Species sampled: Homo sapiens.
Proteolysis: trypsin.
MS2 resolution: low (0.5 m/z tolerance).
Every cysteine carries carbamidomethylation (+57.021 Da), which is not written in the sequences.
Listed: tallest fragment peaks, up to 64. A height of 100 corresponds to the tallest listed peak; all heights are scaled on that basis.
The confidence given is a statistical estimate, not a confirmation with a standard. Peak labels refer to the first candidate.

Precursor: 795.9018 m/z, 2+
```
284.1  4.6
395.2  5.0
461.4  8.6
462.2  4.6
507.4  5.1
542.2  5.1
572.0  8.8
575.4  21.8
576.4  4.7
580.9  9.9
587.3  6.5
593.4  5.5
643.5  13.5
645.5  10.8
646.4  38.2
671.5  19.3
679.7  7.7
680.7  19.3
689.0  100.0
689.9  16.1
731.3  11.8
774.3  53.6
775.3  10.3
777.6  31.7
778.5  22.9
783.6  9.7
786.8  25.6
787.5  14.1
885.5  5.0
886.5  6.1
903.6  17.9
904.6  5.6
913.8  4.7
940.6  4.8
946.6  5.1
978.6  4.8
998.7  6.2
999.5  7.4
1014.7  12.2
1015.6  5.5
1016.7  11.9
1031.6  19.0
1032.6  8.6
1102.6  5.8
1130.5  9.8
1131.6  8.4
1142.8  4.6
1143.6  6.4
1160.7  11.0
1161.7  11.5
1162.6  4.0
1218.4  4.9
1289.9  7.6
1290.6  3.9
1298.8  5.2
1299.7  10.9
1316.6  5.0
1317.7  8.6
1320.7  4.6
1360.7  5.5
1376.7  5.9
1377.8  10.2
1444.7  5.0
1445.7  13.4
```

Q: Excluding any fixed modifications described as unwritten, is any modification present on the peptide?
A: The answer is no.

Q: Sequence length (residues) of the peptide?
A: The peptide has 14 residues.

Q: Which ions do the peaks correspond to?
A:
| m/z | ion |
|---|---|
| 461.4 | y4 |
| 575.4 | y5 |
| 646.4 | y6 |
| 774.3 | y7 |
| 903.6 | y8 |
| 1031.6 | y9 |
| 1160.7 | y10 |
| 580.9 | y10(2+) |
| 645.5 | y11(2+) |
| 1376.7 | y12 |
| 689.0 | y12(2+) |
| 1016.7 | b9 |
| 1130.5 | b10 |
| 1316.6 | b12 |
| 1444.7 | b13 |
| 886.5 | y8-NH3 |
| 1014.7 | y9-NH3 |
| 507.4 | y9-H2O(2+) |
| 1142.8 | y10-H2O |
| 1143.6 | y10-NH3 |
| 572.0 | y10-H2O(2+) |
| 671.5 | b6-NH3 |
| 998.7 | b9-H2O |
| 999.5 | b9-NH3 |
| 1298.8 | b12-H2O |
| 1299.7 | b12-NH3 |
| 1102.6 | a10 |
| 576.4 | y5 M+1 |
| 775.3 | y7 M+1 |
| 904.6 | y8 M+1 |
| 1015.6 | y9-NH3 M+1 |
| 1032.6 | y9 M+1 |
| 1131.6 | b10 M+1 |

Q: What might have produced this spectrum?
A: TLSEEQEKANSVQK - 99%

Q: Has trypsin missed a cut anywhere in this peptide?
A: Yes, 1: after K8.

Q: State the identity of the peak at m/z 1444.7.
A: At m/z 1444.7: b13, corresponding to the first 13 residues (TLSEEQEKANSVQ), charge 1+.

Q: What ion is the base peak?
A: Ion: y12(2+). m/z: 689.0. Corresponds to the last 12 residues (SEEQEKANSVQK), charge 2+.

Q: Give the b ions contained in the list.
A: b9, b10, b12 and b13.